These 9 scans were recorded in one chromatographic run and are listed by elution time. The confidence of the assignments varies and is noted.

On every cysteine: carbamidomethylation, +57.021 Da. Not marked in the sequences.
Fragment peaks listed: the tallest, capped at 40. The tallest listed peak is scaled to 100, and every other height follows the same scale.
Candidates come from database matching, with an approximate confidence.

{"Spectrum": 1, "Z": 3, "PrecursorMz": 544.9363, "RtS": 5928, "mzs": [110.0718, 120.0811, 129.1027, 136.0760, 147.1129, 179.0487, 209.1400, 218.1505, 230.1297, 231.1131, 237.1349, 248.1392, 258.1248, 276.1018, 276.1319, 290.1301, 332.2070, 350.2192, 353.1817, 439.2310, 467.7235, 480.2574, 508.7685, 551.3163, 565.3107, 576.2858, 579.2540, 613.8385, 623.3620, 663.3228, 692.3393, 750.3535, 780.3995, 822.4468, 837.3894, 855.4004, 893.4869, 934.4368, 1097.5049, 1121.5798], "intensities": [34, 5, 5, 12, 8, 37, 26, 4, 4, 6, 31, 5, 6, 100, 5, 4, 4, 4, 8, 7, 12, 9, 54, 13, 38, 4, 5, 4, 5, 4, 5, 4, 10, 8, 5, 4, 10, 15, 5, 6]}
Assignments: y1 +C = 179.0487; y2 +P = 276.1018; b2 +HV = 237.1349; b3 +I = 350.2192; b8 = 822.4468; b9²⁺ +H = 480.2574; b10²⁺ +G = 508.7685; b11²⁺ +I = 565.3107; b12²⁺ +P = 613.8385; b3-H2O = 332.2070; a2 = 209.1400; imm H = 110.0718
Assignment: HVISTGVQHGIPMPC [confident]
Formula: C70H113N21O20S2
Precursor error: -2.5 ppm
Intensity explained: 65%
Peptide ends: one end was not made by the enzyme
Stretches of unproven order: H1-V2, S4-Q8

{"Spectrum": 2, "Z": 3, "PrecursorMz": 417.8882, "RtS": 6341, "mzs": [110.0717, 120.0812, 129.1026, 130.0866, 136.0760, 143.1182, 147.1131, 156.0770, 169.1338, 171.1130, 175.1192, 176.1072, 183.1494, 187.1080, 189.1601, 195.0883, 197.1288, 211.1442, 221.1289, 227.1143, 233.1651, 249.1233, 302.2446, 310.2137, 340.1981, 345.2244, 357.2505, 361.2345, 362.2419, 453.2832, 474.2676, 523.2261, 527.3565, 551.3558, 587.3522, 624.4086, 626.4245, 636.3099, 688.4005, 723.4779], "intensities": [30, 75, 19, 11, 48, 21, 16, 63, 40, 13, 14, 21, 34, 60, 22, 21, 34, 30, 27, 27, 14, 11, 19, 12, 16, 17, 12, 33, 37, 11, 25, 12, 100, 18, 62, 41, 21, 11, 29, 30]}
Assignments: y1 +H = 156.0770; y2 +A = 227.1143; y3 +L = 340.1981; y4 +I = 453.2832; b5 = 523.2261; b6 +I = 636.3099; a2 = 187.1080; imm H = 110.0717; imm Y = 136.0760
Assignment: DVGHNIYILAH [confident]
Formula: C57H86N16O16
Precursor error: +1.6 ppm
Intensity explained: 24%
Peptide ends: one end was not made by the enzyme
Stretches of unproven order: D1-N5

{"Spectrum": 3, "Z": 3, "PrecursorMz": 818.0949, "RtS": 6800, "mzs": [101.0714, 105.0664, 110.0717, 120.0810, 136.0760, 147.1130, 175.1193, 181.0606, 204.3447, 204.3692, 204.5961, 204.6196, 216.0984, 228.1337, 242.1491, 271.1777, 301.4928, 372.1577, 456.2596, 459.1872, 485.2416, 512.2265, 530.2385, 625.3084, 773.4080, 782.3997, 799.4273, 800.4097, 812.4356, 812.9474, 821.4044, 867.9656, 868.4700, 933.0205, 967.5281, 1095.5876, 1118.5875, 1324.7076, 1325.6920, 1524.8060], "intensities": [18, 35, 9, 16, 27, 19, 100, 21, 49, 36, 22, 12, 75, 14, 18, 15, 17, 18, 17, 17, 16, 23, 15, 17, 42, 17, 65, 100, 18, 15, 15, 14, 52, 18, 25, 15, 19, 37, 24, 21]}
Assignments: y1 +K = 147.1130; y7 = 868.4700; y8 +V = 967.5281; y9 +Q = 1095.5876; y11 +TQ = 1324.7076; y13 +TV = 1524.8060; y14²⁺ +V = 812.4356; y16²⁺ +LQ = 933.0205; y19²⁺ +NEQ = 1118.5875; b2 +SQ = 216.0984; b4 +NE = 459.1872; y15-NH3²⁺ = 867.9656; imm Q = 101.0714; imm H = 110.0717
Assignment: SQNEQLQVTVTQQVSQIQQHK at M+1 [confident]
Formula: C102H171N33O37
Intensity explained: 32%
Stretches of unproven order: S1-Q2, N3-E4, L6-Q7, T9-V10, T11-Q12, S15-H20

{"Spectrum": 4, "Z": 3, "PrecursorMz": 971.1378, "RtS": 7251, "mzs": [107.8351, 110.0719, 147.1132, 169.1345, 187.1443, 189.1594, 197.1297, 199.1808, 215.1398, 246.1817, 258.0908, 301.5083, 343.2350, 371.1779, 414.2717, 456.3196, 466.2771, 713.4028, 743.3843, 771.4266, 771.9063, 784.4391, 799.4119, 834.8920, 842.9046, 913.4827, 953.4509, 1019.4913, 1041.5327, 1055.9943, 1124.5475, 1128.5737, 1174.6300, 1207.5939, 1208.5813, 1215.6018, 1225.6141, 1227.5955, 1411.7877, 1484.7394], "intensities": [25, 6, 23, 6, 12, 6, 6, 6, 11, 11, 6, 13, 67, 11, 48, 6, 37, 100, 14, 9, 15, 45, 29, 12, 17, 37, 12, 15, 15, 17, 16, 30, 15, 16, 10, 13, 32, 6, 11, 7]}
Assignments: y1 +K = 147.1132; y2 +V = 246.1817; y3 +P = 343.2350; y4 +L = 456.3196; y6 +PC = 713.4028; y7 +A = 784.4391; y8 +E = 913.4827; y9 +Q = 1041.5327; y10 +S = 1128.5737; y11 +S = 1215.6018; y16²⁺ = 842.9046; y20²⁺ = 1055.9943; b2 +LT = 215.1398; b7 = 799.4119; b10 +PPM = 1124.5475; b11 +T = 1225.6141; b2-H2O = 197.1297; b11-H2O = 1207.5939; b11-NH3 = 1208.5813; a2 = 187.1443; internal PC = 258.0908; internal PCL = 371.1779; imm H = 110.0719
Assignment: LTNGLYHPPMTPSGNNSSQEAPCLPVK at M+2 [confident]
Formula: C125H197N35O41S2
Intensity explained: 68%
Species: Gallus gallus
Stretches of unproven order: L1-T2, N3-H7, P8-M10, P12-N16, P22-C23

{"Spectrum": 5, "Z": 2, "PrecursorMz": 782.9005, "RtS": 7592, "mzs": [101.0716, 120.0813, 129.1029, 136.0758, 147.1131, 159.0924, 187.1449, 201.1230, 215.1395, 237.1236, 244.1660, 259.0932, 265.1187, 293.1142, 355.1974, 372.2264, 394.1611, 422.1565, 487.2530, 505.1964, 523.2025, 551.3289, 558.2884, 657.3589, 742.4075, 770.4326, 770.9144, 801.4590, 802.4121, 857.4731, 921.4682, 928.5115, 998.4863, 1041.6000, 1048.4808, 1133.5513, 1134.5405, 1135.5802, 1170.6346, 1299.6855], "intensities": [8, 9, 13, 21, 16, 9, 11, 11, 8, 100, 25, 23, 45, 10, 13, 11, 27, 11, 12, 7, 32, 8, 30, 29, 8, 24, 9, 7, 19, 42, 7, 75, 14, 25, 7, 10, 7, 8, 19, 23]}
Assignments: y1 +K = 147.1131; y2 +P = 244.1660; y3 +Q = 372.2264; y4 +D = 487.2530; y5 +A = 558.2884; y6 +V = 657.3589; y7 +L = 770.4326; y8 +S = 857.4731; y9 +A = 928.5115; y10 +I = 1041.6000; y11 +E = 1170.6346; y12 +E = 1299.6855; b2 +TY = 265.1187; b3 +E = 394.1611; b4 +E = 523.2025; y1-H2O = 129.1029; y3-NH3 = 355.1974; b4-H2O = 505.1964; a2 = 237.1236; internal SL = 201.1230; internal EE = 259.0932; internal YE = 293.1142; internal YEE = 422.1565; imm Q = 101.0716; imm Y = 136.0758
Assignment: TYEEIASLVADQPK at M+1 [confident]
Formula: C69H110N16O25
Intensity explained: 82%
Species: Gallus gallus
Stretches of unproven order: T1-Y2

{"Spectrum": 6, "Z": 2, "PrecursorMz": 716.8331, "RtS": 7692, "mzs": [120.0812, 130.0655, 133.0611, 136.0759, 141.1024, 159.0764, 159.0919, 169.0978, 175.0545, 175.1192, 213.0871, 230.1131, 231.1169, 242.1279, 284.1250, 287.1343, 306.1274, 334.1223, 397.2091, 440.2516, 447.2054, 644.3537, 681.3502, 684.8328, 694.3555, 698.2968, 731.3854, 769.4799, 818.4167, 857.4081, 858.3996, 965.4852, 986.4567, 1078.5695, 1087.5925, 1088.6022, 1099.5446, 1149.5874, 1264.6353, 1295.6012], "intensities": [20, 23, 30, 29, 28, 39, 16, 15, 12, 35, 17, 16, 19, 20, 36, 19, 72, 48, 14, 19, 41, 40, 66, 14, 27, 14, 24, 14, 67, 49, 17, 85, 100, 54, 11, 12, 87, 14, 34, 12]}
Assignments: y1 +R = 175.1192; y5 = 694.3555; y6 +Y = 857.4081; y7 +E = 986.4567; y8 +L = 1099.5446; b2 +M[Oxidation]W = 334.1223; b3 +L = 447.2054; y2-NH3 = 287.1343; a2 = 306.1274; p-CH4SO²⁺ = 684.8328; imm Y = 136.0759; imm W = 159.0919
Assignment: M[Oxidation]WLEYYNLER [confident]
Formula: C66H93N15O19S
Precursor error: +1.6 ppm
Intensity explained: 41%
Peptide ends: one end was not made by the enzyme
Stretches of unproven order: M1-W2, Y6-E9

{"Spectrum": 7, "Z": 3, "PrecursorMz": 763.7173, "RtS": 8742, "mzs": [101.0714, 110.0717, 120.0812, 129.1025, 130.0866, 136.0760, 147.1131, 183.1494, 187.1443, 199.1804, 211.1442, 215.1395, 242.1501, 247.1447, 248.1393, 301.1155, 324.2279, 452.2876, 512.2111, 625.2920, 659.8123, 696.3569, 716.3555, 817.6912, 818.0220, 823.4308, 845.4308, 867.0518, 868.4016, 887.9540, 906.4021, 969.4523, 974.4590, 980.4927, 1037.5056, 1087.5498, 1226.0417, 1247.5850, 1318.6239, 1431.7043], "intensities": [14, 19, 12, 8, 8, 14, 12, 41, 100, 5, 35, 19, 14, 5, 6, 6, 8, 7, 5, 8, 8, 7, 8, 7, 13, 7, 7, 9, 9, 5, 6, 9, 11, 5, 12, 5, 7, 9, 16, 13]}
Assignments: y1 +K = 147.1131; y4²⁺ +FQA = 247.1447; y7 +SHQ = 845.4308; y8 +E = 974.4590; y9 +I = 1087.5498; y10 +C = 1247.5850; y11 +A = 1318.6239; y11²⁺ = 659.8123; y12 +I = 1431.7043; y12²⁺ = 716.3555; y14²⁺ +TI = 823.4308; y18²⁺ = 1037.5056; b2 +TI = 215.1395; y1-H2O = 129.1025; y1-NH3 = 130.0866; b6-H2O = 625.2920; a2 = 187.1443; internal DGQ = 301.1155; imm Q = 101.0714; imm H = 110.0717; imm F = 120.0812
Assignment: TIDGQQTIIACIESHQFQAK at M+1 [confident]
Formula: C98H158N28O33S
Intensity explained: 59%
Species: Gallus gallus
Stretches of unproven order: T1-I2, D3-Q6, T7-I8, S14-Q16, F17-A19

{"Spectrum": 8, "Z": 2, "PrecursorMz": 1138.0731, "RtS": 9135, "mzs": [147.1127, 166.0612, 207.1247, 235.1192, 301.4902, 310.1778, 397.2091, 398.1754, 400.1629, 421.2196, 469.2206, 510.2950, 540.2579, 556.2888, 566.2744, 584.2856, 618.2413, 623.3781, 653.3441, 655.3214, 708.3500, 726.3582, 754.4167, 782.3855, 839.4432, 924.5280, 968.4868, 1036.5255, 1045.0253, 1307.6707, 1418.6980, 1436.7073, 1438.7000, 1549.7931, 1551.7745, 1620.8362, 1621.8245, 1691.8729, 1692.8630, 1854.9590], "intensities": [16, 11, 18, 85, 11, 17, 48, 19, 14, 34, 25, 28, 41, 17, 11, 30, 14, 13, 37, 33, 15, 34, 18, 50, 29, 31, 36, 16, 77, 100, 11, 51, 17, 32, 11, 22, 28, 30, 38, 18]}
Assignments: y1 +K = 147.1127; y2 +Y = 310.1778; y3 +S = 397.2091; y4 +I = 510.2950; y5 +I = 623.3781; y6 +M = 754.4167; y8 +GL = 924.5280; y12 = 1307.6707; y13 +E = 1436.7073; y14 +I = 1549.7931; y15 +A = 1620.8362; y16 +A = 1691.8729; y17 +Y = 1854.9590; y19²⁺ +PH = 1045.0253; b4 = 421.2196; b5 +Y = 584.2856; b6 +A = 655.3214; b7 +A = 726.3582; b8 +I = 839.4432; b9 +E = 968.4868; y13-H2O = 1418.6980; y19-NH3²⁺ = 1036.5255; b5-H2O = 566.2744; b7-H2O = 708.3500; a5 = 556.2888; internal PH-CO = 207.1247; internal PH = 235.1192; internal PHYA = 469.2206; internal PHYAA = 540.2579; internal PHYAAI = 653.3441; y16 M+1 = 1692.8630
Assignment: SVPHYAAIEPNGDGLMIISYK [likely]; or SVPHYAAIEPDGNGLMIISYK [unlikely]
Another sequence also explains some of the peaks.

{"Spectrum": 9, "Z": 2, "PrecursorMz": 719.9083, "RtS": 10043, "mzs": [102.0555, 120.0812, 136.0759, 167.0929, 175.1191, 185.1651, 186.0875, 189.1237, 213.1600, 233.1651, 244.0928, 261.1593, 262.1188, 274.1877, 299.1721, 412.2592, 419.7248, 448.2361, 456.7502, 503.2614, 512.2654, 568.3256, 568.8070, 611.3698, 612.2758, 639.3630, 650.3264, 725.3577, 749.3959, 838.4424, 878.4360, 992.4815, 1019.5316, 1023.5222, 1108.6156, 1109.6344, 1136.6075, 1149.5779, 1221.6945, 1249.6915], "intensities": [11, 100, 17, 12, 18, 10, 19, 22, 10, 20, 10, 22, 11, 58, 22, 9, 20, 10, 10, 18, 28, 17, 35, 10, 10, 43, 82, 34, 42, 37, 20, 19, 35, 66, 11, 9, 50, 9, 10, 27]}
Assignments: y2 +VA = 189.1237; b5 = 612.2758; b6 +L = 725.3577; b7 +I = 838.4424; b7²⁺ = 419.7248; b8²⁺ +G = 448.2361; b9 +Q = 1023.5222; b9²⁺ = 512.2654; b10 +L = 1136.6075; b10²⁺ = 568.8070; b11 +L = 1249.6915; b8-NH3 = 878.4360; b9-H2O²⁺ = 503.2614; a10 = 1108.6156; a11 = 1221.6945; internal IGQ = 299.1721; internal LIGQ = 412.2592; imm E = 102.0555
Assignment: DRNPELIGQLLVA at M+1 [confident]
Formula: C63H108N18O20
Intensity explained: 43%
Species: Gallus gallus
Stretches of unproven order: D1-E5, V12-A13

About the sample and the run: Protease for the digest: trypsin. The instrument in this experiment was Q Exactive; ions were fragmented by HCD.